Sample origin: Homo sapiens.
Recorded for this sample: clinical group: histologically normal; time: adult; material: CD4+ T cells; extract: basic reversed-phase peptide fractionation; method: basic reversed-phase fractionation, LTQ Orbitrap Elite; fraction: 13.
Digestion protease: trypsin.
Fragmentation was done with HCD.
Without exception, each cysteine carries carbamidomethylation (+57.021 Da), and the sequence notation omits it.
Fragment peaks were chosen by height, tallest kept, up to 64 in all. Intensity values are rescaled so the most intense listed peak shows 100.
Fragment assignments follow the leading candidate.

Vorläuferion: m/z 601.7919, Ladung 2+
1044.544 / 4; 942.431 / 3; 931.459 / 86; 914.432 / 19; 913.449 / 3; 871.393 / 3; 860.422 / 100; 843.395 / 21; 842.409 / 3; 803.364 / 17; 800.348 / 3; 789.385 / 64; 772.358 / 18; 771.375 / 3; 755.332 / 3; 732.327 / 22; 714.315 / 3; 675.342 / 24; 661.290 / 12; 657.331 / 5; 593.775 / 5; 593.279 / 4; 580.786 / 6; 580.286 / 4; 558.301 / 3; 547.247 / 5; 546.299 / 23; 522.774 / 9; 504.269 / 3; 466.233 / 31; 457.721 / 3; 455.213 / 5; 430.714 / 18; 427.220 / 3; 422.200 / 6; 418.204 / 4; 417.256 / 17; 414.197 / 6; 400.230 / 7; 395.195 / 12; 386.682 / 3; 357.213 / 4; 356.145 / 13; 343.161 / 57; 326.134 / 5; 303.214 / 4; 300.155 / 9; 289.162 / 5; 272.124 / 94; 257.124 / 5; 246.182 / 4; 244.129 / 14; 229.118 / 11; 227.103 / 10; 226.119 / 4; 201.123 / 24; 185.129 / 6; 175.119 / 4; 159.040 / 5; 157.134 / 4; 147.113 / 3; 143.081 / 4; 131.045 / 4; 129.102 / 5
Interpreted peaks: 147.113 [y1], 303.214 [y2], 417.256 [y3], 546.299 [y4], 675.342 [y5], 789.385 [y6], 395.195 [y6++], 860.422 [y7], 430.714 [y7++], 931.459 [y8], 466.233 [y8++], 1044.544 [y9], 522.774 [y9++], 159.040 [b1], 272.124 [b2], 343.161 [b3], 414.197 [b4], 129.102 [y1-H2O], 400.230 [y3-NH3], 657.331 [y5-H2O], 771.375 [y6-H2O], 772.358 [y6-NH3], 386.682 [y6-NH3++], 842.409 [y7-H2O], 843.395 [y7-NH3], 422.200 [y7-NH3++], 913.449 [y8-H2O], 914.432 [y8-NH3], 457.721 [y8-NH3++], 131.045 [a1], 244.129 [a2], 593.279 [prec-NH3++], 143.081 [int. AA], 157.134 [int. IA-CO], 185.129 [int. IA], 257.124 [int. AAN], 593.775 [prec-NH3++ 13C]
Putative IDs: {"[Carbamyl]-DIAANEENRK": "99%"}
Mods: carbamylation on the N-terminus; Formula: C47H79N17O20; Error: +0.4 ppm; Bond coverage: 9 of 9; Protein: Adapter SH3BGRL (SH3BGRL, O75368); Taxon: Homo sapiens; Order taken from the database: none